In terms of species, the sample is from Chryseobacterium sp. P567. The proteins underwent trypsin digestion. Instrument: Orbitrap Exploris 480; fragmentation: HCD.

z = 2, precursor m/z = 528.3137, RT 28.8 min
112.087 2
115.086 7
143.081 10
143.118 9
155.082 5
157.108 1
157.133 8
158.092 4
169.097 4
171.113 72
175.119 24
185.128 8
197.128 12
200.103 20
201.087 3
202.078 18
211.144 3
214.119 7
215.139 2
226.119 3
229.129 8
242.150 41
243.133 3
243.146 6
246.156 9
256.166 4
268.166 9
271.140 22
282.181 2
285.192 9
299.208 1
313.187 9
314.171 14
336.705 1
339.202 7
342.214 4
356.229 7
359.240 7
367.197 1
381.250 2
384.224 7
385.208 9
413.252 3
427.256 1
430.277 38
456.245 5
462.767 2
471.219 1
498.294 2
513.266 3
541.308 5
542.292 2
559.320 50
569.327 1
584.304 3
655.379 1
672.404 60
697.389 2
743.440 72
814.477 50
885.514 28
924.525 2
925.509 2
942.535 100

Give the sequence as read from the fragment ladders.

Precursor m/z = 528.3137, charge = 2+, neutral mass = 1054.613 Da.

y ladder from the C-terminus, baseline water + proton = 19.018:
y1 175.119: +156.101 = R
y2 246.156: +71.037 = A
y3 359.240: +113.084 = L/I
y4 430.277: +71.037 = A
y5 559.320: +129.043 = E
y6 672.404: +113.084 = L/I
y7 743.440: +71.036 = A
y8 814.477: +71.037 = A
y9 885.514: +71.037 = A
y10 942.535: +57.021 = G
From the final y ion to the whole peptide (MH+): 113.09 = L/I

b series, read from the N-terminus, starting from a proton (1.007):
b2 171.113: +170.106 = tentatively A + V, or G + L/I, order unknown
b3 242.150: +71.037 = A
b4 313.187: +71.037 = A
b5 384.224: +71.037 = A
b? 697.389: +313.165 = a gap of unknown composition
Beyond the last b ion, up to the whole peptide (MH+, less water): 340.22 = a gap of unknown composition

The match is IGAAALEAIAR (calculated mass 1054.613 Da). These steps cannot tell L from I.

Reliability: 99%
Assignments:
112.087  imm R-NH3
115.086  int. AA-CO
143.081  int. AA
143.118  a2
157.108  y1-H2O
157.133  int. AL-CO
158.092  y1-NH3
171.113  b2
175.119  y1
185.128  int. AL
200.103  int. GAA
201.087  int. EA
214.119  int. AAA
215.139  int. LE-CO
229.129  y2-NH3
242.150  b3
243.133  int. LE
246.156  y2
256.166  int. AAL
271.140  int. GAAA
285.192  a4
313.187  b4
314.171  int. ALE
336.705  y6++
342.214  y3-NH3
356.229  a5
359.240  y3
384.224  b5
385.208  int. AALE
413.252  y4-NH3
427.256  int. LEAI
430.277  y4
462.767  y10-H2O++
541.308  y5-H2O
542.292  y5-NH3
559.320  y5
655.379  y6-NH3
672.404  y6
697.389  b8
743.440  y7
814.477  y8
885.514  y9
924.525  y10-H2O
925.509  y10-NH3
942.535  y10